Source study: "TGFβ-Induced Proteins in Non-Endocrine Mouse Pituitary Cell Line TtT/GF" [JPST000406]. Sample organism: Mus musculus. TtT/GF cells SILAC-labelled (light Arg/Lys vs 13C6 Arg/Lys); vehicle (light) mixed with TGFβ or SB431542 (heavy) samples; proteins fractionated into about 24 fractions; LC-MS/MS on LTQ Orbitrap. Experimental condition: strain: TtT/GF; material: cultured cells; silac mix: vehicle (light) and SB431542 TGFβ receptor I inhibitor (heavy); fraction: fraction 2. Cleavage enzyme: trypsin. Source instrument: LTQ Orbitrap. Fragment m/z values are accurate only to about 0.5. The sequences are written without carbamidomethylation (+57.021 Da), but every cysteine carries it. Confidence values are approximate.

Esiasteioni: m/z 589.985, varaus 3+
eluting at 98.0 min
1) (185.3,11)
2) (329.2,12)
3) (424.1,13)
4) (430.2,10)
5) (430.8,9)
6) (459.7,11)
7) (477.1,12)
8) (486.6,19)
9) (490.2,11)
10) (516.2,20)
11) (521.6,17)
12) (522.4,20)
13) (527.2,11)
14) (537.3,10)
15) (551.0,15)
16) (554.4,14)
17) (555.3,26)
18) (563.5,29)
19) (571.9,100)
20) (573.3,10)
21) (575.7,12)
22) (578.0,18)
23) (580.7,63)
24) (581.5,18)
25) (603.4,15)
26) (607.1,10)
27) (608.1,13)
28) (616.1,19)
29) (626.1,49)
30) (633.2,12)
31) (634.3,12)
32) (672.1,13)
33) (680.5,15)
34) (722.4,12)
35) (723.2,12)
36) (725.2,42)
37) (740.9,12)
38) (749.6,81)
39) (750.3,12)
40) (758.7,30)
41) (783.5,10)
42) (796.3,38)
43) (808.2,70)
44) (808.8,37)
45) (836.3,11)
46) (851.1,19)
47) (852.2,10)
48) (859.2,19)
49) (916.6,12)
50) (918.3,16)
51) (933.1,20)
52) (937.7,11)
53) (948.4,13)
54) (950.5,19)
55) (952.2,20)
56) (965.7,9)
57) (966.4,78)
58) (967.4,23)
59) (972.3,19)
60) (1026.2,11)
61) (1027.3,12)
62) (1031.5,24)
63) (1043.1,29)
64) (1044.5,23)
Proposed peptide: LEEMINELAVAMTAVK[+6.0201]
Probability correct: 0.99
Mods: a heavy SILAC label on K16
Theoretical neutral mass: 1766.9254 Da
Explained intensity: 39%
Bonds covered: 11 of 15
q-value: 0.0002
Protein: Transmembrane emp24 domain-containing protein 2 (Tmed2, Q9R0Q3)
Measured neutral mass: 1766.933 Da
Residues whose order the peaks leave open: L1-M4, N6-E7
Identified fragments: y4 (424.1), b8++ (486.6), b9++ (522.4), b10++ (571.9), b11++ (607.1), b5 (616.1), y6 (626.1), y12++ (633.2), b13++ (723.2), y7 (725.2), b14-H2O++ (749.6), b14++ (758.7), y8 (796.3), b15++ (808.2), b7 (859.2), b8 (972.3)